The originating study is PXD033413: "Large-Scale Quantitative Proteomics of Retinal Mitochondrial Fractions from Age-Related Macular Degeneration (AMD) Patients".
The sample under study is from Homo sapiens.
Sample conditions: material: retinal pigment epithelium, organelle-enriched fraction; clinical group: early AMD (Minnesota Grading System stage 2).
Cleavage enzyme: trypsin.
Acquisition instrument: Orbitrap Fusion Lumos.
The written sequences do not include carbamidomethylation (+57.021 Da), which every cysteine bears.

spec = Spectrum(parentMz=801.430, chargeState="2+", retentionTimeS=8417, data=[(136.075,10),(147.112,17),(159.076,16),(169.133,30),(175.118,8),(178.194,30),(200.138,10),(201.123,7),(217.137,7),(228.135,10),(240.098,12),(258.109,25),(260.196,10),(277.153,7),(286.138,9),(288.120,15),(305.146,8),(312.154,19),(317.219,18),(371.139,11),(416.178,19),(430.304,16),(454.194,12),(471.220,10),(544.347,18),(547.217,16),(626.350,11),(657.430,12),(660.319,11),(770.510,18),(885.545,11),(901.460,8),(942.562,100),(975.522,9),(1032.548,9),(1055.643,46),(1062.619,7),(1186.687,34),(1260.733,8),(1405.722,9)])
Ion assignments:
- y(1)+, 147.112
- y(2)+, 260.196
- y(3)+, 317.219
- y(4)+, 430.304
- y(5)+, 544.347
- y(6)+, 657.430
- y(7)+, 770.510
- y(8)+, 885.545
- y(9)+, 942.562
- y(10)+, 1055.643
- y(11)+, 1186.687
- b(2)+, 159.076
- b(3)+, 288.120
- b(4)+, 416.178
- b(5)+, 547.217
- internal-IN-CO, 200.138
- internal-IN, 228.135
- internal-EQ-H2O, 240.098
- internal-EQ, 258.109
- internal-IGD, 286.138
Top hit: SAEQMIGDIINLGLK (0.99)
Modifications: none | Calculated monoisotopic mass: 1600.8494 Da | Matched intensity: 65% | Bonds covered: 13 of 14 | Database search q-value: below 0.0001 | Neutral mass: 1600.845 Da | Residues whose order the peaks leave open: S1-A2